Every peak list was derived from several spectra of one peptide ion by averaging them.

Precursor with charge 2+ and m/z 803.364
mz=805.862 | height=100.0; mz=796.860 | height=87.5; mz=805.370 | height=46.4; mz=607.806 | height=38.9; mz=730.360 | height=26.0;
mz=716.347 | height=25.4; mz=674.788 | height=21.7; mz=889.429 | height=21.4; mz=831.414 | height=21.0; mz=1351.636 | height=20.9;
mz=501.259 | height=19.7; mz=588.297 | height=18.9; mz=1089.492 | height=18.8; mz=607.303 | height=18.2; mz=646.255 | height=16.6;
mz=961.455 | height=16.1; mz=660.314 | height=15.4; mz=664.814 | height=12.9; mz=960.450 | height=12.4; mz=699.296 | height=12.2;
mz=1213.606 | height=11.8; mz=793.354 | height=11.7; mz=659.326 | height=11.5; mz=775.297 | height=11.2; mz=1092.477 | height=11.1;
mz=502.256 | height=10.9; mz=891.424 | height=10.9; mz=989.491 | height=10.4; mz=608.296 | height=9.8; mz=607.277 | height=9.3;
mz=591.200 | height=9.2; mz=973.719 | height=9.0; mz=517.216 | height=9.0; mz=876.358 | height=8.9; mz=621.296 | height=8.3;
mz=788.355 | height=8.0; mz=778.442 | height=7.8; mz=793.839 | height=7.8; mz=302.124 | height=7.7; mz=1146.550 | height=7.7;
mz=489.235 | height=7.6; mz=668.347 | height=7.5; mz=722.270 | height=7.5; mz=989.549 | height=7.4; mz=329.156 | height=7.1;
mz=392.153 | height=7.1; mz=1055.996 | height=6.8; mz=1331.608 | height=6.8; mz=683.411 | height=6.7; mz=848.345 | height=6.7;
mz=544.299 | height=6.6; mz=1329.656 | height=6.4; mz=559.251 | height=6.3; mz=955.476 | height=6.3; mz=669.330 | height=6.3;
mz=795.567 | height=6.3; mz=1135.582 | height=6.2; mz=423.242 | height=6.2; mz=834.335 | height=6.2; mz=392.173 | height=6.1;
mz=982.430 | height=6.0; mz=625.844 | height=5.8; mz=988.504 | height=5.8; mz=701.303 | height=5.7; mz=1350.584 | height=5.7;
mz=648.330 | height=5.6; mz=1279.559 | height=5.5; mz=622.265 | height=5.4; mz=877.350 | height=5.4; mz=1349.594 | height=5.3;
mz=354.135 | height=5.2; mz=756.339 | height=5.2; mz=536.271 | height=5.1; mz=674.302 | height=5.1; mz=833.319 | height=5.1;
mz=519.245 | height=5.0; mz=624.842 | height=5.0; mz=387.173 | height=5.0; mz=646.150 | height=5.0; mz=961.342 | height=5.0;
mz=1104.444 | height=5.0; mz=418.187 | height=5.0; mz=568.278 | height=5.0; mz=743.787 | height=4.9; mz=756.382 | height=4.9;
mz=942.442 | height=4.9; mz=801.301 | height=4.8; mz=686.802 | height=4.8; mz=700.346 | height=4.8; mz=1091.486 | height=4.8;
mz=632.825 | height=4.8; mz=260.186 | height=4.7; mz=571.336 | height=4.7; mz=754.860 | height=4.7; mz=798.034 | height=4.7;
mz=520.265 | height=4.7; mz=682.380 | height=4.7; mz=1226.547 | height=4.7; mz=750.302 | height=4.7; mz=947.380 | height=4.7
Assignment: AWAGMEETAASPDAAK - 99%
Modified residues: none | Calculated mass: 1604.7141 Da | Backbone bonds with an ion: 8 of 15
Assigned peaks: y5 = 501.26, y6 = 588.30, y7 = 659.33, y8 = 730.36, y9 = 831.41, y10 = 960.45, y11 = 1089.49, b3 = 329.16, b5 = 517.22, b6 = 646.26, b7 = 775.30, b9 = 947.38, y10-H2O = 942.44, y5 isotope = 502.26

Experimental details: The biological source of the sample is Zea mays. Fragmentation mode: CID.